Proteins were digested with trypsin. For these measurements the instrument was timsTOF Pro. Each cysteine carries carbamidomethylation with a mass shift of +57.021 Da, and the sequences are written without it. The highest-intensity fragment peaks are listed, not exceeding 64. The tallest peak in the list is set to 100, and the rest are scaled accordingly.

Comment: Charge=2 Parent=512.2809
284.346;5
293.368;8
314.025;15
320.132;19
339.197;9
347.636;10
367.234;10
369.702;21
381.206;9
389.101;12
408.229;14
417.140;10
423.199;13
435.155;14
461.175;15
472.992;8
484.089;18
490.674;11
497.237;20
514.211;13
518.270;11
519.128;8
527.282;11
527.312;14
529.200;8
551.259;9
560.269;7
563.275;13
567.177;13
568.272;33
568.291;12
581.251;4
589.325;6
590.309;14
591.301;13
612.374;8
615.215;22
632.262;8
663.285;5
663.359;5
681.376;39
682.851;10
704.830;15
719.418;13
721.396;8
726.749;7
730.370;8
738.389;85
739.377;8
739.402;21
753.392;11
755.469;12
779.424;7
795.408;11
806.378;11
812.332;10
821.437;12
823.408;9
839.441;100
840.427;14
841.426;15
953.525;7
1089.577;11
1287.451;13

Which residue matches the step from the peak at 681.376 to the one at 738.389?
Peak-to-peak difference 57.013; matches glycine (G), residue mass 57.021.

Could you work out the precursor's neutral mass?
1022.547 Da, obtained as 2 × (m/z − 1.00728).

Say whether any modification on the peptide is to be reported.
The answer is no.

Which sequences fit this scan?
ALTGLQHAGR, very high

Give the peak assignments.
* 568.29 = y5
* 681.38 = y6 +L
* 738.39 = y7 +G
* 369.70 = y7^2+
* 839.44 = y8 +T
* 721.40 = b7
* 551.26 = y5-NH3
* 821.44 = y8-H2O